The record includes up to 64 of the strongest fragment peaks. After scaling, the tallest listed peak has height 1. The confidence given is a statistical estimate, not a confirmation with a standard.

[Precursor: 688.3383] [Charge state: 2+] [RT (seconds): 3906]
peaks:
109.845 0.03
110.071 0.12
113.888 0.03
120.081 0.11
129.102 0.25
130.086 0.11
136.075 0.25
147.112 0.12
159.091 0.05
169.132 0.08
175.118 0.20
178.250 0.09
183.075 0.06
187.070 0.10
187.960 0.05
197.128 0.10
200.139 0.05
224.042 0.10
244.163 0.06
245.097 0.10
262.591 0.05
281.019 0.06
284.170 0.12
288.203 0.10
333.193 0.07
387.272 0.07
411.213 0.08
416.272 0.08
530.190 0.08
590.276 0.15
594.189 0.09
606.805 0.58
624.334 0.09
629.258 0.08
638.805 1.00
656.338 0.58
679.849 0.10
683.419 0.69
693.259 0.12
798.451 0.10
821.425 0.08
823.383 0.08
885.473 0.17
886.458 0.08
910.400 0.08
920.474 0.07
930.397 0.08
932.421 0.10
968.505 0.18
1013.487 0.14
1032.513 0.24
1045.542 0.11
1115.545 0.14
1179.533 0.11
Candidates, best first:
#1 VPM[+15.9949]M[+15.9949]SDPQAVLR, 0.99
Molecular formula: C57H98N16O19S2
Theoretical neutral mass: 1374.6636 Da
Share of listed intensity explained: 57%
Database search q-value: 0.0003
Observed mass: 1374.662 Da
Order not fixed by the main ion series: P7-A9
Peak identities: 175.118 -> y1, 288.203 -> y2, 387.272 -> y3, 683.419 -> y6, 798.451 -> y7, 885.473 -> y8, 1032.513 -> y9, 1179.533 -> y10, 590.276 -> y10^2, 638.805 -> y11^2, 197.128 -> b2, 693.259 -> b6, 1115.545 -> y10-64, 606.805 -> y11-64^2, 629.258 -> b6-64, 169.132 -> a2, 656.338 -> precursor-64^2, 594.189 -> int. PM[+15.9949]M[+15.9949]SD

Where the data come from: Experimental condition: organism: Saccharomyces cerevisiae. Digested with trypsin. Ion dissociation was performed by HCD.